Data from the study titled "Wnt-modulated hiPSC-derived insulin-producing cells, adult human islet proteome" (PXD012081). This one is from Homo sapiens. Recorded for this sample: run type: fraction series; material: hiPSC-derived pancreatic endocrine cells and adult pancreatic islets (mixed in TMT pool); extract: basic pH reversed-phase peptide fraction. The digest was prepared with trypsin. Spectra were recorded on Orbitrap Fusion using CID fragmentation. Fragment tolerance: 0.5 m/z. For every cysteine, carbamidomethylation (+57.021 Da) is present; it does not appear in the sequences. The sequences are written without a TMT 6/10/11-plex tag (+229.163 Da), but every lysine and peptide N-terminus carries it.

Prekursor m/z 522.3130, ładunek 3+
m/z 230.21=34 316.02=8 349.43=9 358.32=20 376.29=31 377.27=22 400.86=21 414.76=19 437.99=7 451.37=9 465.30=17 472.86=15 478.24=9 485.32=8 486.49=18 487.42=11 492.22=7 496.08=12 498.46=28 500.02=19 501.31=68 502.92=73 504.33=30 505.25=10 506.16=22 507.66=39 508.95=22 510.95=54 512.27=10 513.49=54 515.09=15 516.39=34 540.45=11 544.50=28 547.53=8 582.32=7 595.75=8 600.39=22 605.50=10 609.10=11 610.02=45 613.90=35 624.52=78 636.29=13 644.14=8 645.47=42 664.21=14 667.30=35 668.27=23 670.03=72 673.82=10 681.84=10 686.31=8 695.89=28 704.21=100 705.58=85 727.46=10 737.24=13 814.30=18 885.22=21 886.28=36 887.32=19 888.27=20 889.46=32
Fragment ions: y4 at 478.24, y6 +SA at 636.29, y7 +T at 737.24, b3^2 +KAG at 358.32, b4^2 +I at 414.76, b5^2 +T at 465.30, b6^2 +S at 508.95, b7^2 +A at 544.50, b8^2 +M at 610.02, b9^2 +A at 645.47, b10^2 +T at 695.89, b6-18^2 at 500.02, p-18^3 at 516.39
Best match: KAGITSAMATR
Confidence: high, 99%
Modifications: only the fixed ones
Error: -0.0 ppm
Bonds covered: 8 of 10
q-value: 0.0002
From protein: Protein unc-13 homolog B (UNC13B, O14795)
Protein positions: 438-448
Observed mass: 1563.917 Da